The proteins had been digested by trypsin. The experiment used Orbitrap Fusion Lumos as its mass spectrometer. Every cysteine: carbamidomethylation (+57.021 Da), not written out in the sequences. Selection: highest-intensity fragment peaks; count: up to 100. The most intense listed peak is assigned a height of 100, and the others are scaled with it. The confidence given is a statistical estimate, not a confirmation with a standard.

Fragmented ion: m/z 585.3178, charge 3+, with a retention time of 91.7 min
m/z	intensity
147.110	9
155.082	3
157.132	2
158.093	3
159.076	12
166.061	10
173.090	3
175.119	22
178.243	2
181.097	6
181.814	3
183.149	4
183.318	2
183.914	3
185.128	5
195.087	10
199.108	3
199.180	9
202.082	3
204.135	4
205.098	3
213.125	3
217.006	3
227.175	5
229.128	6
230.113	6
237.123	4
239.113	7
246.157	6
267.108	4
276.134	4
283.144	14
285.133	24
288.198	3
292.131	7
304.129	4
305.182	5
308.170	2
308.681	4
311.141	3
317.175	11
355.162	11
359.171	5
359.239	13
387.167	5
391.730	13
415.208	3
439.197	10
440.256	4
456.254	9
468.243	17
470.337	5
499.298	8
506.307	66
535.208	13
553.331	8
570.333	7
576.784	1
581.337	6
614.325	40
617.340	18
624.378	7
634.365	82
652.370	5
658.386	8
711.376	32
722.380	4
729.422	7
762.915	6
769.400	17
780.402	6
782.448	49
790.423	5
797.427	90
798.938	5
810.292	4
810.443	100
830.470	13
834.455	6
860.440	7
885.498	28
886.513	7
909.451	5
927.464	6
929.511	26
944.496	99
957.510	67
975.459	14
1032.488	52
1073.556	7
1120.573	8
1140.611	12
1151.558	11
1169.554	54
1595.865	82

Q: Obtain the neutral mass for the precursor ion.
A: Result 1752.932 Da; calc: (m/z − 1.00728) × 3.

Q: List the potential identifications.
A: {"SAALRDPVFYQFIAR": 0.99}

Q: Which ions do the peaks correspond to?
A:
175.119 y1 +R
246.157 y2 +A
359.239 y3 +I
506.307 y4 +F
634.365 y5 +Q
797.427 y6 +Y
944.496 y7 +F
1140.611 y9 +PV
762.915 y12(2+) +LRD
1595.865 y13 +A
159.076 b2 +SA
230.113 b3 +A
499.298 b5 +LR
614.325 b6 +D
711.376 b7 +P
810.443 b8 +V
957.510 b9 +F
1120.573 b10 +Y
790.423 b14(2+)
158.093 y1-17
229.128 y2-17
617.340 y5-17
780.402 y6-17
927.464 y7-17
782.448 a8
929.511 a9
157.132 int. AL-28
185.128 int. AL
276.134 int. QF
292.131 int. YQ
439.197 int. FYQ
456.254 int. ALRD

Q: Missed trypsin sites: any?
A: 1 left uncut: after R5.

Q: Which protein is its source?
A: Hemocyanin/hexamerin middle domain-containing protein (g.40478, A0A1B6FQ89, Cuerna arida), residues 408 to 422; the same sequence is also encoded elsewhere (other genes: 1).